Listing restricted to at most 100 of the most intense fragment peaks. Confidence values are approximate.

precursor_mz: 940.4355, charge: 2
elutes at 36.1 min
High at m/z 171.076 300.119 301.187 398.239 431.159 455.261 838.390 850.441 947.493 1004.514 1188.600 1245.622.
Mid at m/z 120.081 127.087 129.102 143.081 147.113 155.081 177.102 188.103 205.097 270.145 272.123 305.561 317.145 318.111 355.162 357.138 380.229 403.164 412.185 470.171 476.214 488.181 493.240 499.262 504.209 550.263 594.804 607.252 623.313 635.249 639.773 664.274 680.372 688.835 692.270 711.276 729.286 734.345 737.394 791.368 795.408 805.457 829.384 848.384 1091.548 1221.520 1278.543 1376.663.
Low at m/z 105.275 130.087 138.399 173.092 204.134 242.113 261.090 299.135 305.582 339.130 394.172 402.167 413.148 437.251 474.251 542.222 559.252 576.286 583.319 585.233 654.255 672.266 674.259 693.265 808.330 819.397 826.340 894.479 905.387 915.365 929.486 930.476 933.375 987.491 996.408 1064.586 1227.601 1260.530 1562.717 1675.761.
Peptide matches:
1. GFP(+15.99)GEMGPSGPP(+15.99)GPQGPPGK [0.75]
Peaks accounted for:
ion	m/z
F immonium	120.081
internal GP-CO	127.087
y1-H2O	129.102
y1-NH3	130.087
internal P(+15.99)G-CO	143.081
y1	147.113
internal GP	155.081
internal P(+15.99)G	171.076
a2	177.102
y2	204.134
b2	205.097
internal GPS	242.113
internal EM	261.090
internal GPSG	299.135
internal P(+15.99)GE	300.119
y3	301.187
internal GEM	318.111
internal SGPP(+15.99)	355.162
y4-H2O	380.229
y4	398.239
internal P(+15.99)GEM	431.159
y5	455.261
y10 2+	474.251
a5	476.214
internal P(+15.99)GEMG	488.181
internal PP(+15.99)GPQ	493.240
b5	504.209
internal PP(+15.99)GPQG	550.263
y6	583.319
internal P(+15.99)GEMGP	585.233
y13 2+	594.804
a6	607.252
y14 2+	623.313
b6	635.249
a7	664.274
b7-H2O	674.259
y7	680.372
y15 2+	688.835
b7	692.270
b7 iso1	693.265
y8	737.394
y18-H2O 2+	829.384
y18 2+	838.390
y9	850.441
a10	905.387
b10-H2O	915.365
y10-NH3	930.476
b10	933.375
y10	947.493
y11-NH3	987.491
y11	1004.514
y12	1091.548
y13	1188.600
y14-H2O	1227.601
y14	1245.622
y15	1376.663
y17	1562.717
y18	1675.761

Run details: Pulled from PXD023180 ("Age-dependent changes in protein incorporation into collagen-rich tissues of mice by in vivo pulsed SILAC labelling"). In terms of species, the sample is from Mus musculus. Recorded for this sample: treatment: pulsed SILAC heavy lysine diet. The peptides come from proteins digested with trypsin. Fragmentation was done with HCD.